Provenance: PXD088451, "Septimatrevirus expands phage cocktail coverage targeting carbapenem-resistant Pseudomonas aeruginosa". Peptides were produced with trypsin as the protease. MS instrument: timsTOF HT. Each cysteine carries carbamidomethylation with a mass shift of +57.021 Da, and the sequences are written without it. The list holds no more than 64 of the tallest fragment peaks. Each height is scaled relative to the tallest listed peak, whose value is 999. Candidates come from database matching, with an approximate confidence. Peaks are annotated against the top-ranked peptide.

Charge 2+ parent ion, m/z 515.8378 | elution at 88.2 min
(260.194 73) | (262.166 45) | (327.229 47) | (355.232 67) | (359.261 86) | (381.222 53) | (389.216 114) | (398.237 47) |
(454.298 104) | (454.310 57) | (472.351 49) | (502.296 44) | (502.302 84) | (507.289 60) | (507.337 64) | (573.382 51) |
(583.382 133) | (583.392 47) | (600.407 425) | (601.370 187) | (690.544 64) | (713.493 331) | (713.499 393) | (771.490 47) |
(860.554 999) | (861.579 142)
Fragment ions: y2 = 260.194, int LQI = 355.232, y3 = 359.261, int FLQ = 389.216, y4 = 472.351, int IFLQ = 502.302, y5-NH3 = 583.382, y5 = 600.407, y6 = 713.493, b7 = 771.490, y7 = 860.554
Proposed sequence: GIFLQIVLK (confident)
Mods: none
Elemental formula: C51H87N11O11
Share of listed intensity explained: 63%
Neutral mass: 1029.661 Da